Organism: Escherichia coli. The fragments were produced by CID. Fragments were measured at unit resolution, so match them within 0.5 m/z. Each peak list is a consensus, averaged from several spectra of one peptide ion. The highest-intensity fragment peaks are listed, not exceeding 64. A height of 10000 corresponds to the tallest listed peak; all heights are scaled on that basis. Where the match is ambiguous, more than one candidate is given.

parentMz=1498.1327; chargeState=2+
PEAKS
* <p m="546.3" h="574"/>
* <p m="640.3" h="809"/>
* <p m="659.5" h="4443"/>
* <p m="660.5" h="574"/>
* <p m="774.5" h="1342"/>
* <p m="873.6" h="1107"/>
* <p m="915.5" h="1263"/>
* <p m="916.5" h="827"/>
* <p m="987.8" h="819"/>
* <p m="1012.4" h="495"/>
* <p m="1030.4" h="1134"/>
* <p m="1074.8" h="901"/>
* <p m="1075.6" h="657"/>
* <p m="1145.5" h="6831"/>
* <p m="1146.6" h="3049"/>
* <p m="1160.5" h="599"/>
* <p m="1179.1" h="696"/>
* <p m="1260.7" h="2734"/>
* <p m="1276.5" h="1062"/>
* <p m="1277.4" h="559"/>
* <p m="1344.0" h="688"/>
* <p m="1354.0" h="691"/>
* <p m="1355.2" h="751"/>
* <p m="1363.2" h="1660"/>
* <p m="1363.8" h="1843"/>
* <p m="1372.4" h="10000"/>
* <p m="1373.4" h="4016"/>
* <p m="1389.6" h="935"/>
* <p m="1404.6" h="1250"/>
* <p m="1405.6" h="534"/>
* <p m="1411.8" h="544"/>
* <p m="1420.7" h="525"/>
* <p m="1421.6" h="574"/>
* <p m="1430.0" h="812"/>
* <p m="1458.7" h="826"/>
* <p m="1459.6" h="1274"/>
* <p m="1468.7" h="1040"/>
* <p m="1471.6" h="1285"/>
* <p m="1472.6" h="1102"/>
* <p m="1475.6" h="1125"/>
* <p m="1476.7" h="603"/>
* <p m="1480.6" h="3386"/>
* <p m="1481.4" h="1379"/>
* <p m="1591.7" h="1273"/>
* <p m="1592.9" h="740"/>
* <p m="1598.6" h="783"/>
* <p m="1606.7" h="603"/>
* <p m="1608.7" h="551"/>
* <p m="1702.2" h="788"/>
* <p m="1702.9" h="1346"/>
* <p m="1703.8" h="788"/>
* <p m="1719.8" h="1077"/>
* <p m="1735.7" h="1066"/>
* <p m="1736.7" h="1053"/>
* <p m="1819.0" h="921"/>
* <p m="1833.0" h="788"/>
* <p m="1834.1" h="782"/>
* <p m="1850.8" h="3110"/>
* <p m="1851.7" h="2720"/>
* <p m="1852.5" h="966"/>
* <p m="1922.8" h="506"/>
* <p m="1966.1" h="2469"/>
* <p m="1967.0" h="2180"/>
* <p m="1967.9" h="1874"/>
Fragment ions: y25 2+ at 1372.4 | y10 at 1145.5 | y5 at 659.5 | b17 at 1850.8 | y10 isotope at 1146.6 | y11 at 1260.7 | b17 isotope at 1851.7 | y17 at 1966.1 | y17 isotope at 1967.0 | y25-H2O 2+ at 1363.2 | y15-NH3 at 1702.9 | y6 at 774.5 | y14 at 1591.7 | b9 at 915.5 | b13 at 1404.6 | b10 at 1030.4 | b14 at 1475.6 | y7 at 873.6 | y15 at 1719.8 | b16 at 1735.7 | b12 at 1276.5 | b16 isotope at 1736.7 | y12 at 1389.6 | y16 at 1819.0 | y9 at 1074.8 | b9 isotope at 916.5 | b14-NH3 at 1458.7 | y26 2+ at 1430.0 | b7 at 640.3 | y15-NH3 isotope at 1703.8 | b14 isotope at 1476.7 | b15 at 1606.7 | y4 at 546.3 | y5 isotope at 660.5 | b12 isotope at 1277.4 | b13 isotope at 1405.6 | y26-H2O 2+ at 1420.7 | b10-H2O at 1012.4
Ranking:
  HDGSAATC[Carbamidomethyl]DDFVQAMEDASNVDLSHFR, 99%
Modifications: carbamidomethylation on C8; Formula: C123H183N37O47S2; Calculated mass: 2994.2508 Da; Bonds covered: 17 of 26